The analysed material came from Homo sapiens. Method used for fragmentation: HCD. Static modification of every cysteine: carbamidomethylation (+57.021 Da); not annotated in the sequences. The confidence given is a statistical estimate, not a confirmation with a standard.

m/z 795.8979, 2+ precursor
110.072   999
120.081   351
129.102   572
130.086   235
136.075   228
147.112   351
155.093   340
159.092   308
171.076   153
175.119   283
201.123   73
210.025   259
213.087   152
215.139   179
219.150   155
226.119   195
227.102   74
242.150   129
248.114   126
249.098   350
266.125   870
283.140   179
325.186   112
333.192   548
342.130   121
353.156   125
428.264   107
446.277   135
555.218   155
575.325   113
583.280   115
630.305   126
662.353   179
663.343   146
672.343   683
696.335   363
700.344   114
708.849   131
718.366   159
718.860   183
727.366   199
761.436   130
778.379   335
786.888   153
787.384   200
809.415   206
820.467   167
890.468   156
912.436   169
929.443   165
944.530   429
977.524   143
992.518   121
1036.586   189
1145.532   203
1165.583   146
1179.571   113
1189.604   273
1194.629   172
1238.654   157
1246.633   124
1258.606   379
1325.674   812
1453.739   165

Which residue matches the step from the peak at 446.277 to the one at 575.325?
The residue matching the gap of 129.048 is glutamate (E), residue mass 129.043.

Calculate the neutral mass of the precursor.
By the relation M = (m/z − 1.00728) × 2, M is 1589.781 Da.

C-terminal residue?
K = lysine.

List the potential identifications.
HQSSDKFVSELWK, almost certain

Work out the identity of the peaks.
y1+: 147.112
y2+: 333.192
y3+: 446.277
y4+: 575.325
y5+: 662.353
y8+: 1036.586
y10+: 1238.654
y11+: 1325.674
y11++: 663.343
y12+: 1453.739
y12++: 727.366
b2+: 266.125
b3+: 353.156
b5+: 555.218
b8+: 929.443
b10+: 1145.532
b11+: 1258.606
y1-H2O+: 129.102
y1-NH3+: 130.086
y3-H2O+: 428.264
y7-H2O+: 890.468
y12-H2O++: 718.366
y12-NH3++: 718.860
b2-H2O+: 248.114
b2-NH3+: 249.098
b8-NH3+: 912.436
parent-H2O++: 786.888
parent-NH3++: 787.384
Imm-H: 110.072
Imm-F: 120.081
Imm-W: 159.092

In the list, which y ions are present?
y1, y2, y3, y4, y5, y8, y10, y11 and y12.